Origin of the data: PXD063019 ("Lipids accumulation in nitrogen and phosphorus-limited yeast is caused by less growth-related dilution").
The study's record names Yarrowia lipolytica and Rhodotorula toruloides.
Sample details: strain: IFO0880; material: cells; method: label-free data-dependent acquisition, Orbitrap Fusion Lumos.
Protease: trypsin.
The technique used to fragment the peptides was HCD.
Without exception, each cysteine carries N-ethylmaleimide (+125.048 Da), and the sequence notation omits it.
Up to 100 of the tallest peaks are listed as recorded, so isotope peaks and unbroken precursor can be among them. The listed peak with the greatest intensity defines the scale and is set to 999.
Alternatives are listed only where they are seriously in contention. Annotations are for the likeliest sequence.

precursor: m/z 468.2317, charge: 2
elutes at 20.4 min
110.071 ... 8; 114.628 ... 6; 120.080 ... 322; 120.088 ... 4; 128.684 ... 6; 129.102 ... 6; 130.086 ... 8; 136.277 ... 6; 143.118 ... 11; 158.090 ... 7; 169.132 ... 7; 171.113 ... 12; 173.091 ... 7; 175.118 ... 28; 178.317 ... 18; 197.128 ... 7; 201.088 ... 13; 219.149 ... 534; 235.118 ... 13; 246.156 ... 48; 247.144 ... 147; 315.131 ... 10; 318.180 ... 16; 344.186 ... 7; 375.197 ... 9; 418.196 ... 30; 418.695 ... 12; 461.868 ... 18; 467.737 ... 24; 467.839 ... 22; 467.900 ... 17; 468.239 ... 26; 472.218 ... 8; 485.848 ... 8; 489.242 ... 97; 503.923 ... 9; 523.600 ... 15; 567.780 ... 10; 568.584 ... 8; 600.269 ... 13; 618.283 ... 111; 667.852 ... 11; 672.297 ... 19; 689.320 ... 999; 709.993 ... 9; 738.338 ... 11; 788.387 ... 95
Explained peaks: 175.118 [y1]; 246.156 [y2]; 375.197 [y3]; 489.242 [y4]; 618.283 [y5]; 689.320 [y6]; 788.387 [y7]; 247.144 [b2]; 318.180 [b3]; 158.090 [y1-17]; 472.218 [y4-17]; 600.269 [y5-18]; 672.297 [b6-18]; 219.149 [a2]; 143.118 [int VA-28]; 171.113 [int VA]; 173.091 [int AE-28]; 201.088 [int AE]; 315.131 [int AEN]; 120.080 [immonium F]
Sequence: FVAENEAR
Est. probability: 99%
Mods: none
Formula: C40H62N12O14
Monoisotopic mass: 934.4508 Da
Backbone bonds with an ion: 7 of 7
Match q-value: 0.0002
Precursor neutral mass: 934.449 Da
Stretches of unproven order: none